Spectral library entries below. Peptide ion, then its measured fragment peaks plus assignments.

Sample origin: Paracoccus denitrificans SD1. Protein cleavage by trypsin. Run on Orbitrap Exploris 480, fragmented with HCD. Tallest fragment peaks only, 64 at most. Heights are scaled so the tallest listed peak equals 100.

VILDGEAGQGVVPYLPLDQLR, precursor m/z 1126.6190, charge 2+
175.119 3 y1
185.165 6 a2
213.160 9 b2
214.155 2
302.099 2 internal-DGE
326.244 2 b3
373.134 3 internal-DGEA
415.182 3 internal-LDGE
416.261 10 y3
486.214 3
514.253 3
531.289 2 y4
558.216 2
585.286 3
615.237 2
627.340 3 b6
671.296 4
696.289 2
697.283 2
698.370 3 b7
714.304 4
724.405 2 y6-NH3
741.425 36 y6
795.365 2
796.352 2
799.392 2
813.373 5
827.390 5
854.508 9 y7
883.457 3 b9
908.447 2
909.439 2
912.454 2
922.460 1 b10-H2O
926.458 8
940.477 4 b10
1011.546 2 a11
1017.567 2 y8
1020.541 2 y19++
1021.536 4 b11-H2O
1022.522 2 b11-NH3
1025.532 3
1039.542 8 b11
1097.603 2 y9-NH3
1114.626 100 y9
1120.591 3 b12-H2O
1138.609 5 b12
1213.695 30 y10
1263.140 2
1312.768 4 y11
1369.784 19 y12
1381.206 2
1389.714 5
1488.276 2
1497.833 3 y13
1498.849 3
1554.863 14 y14
1625.904 7 y15
1626.902 9 y15 isotope
1735.857 2
1754.925 2
1812.008 2
1812.959 2
1926.994 4 y18
Confidence in the match: 0.99

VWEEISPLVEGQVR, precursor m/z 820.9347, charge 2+
120.081 8
127.087 23
129.102 6
130.065 3
132.081 6
136.075 13
147.113 3
159.076 7
159.092 11 imm. W
169.097 3
175.119 12 y1
183.149 2 internal-PL-CO
185.128 3
187.087 9
197.129 3
201.069 3
201.123 4 internal-IS
211.144 3 internal-PL
216.098 10
229.118 3 internal-VE
258.160 28 a2
259.091 10 internal-EE
271.141 6
286.155 48 b2
299.135 4
316.128 11 internal-WE
317.144 8
343.161 3
372.178 8 internal-EEI
414.197 7 internal-VEGQ
415.198 20 b3
445.171 19 internal-WEE
449.263 2 y8++
459.267 11 y4
492.777 2 y9++
499.195 2
516.244 3 a4
519.243 4
544.238 24 b4
558.258 2 internal-WEEI
562.321 8
588.313 11 y5
629.325 4 a5
657.325 6 b5
687.375 8 y6
722.350 8
729.376 29
812.422 2 precursor-NH3++
842.423 4
897.515 90 y8
913.499 8
929.420 4
938.473 11
984.546 100 y9
1097.637 33 y10
1109.535 3
1113.576 7
1123.632 11
1157.529 3
1226.679 30 y11
1323.714 15
1324.695 13
1337.712 6 y12-H2O
1355.726 43 y12
Confidence in the match: 0.99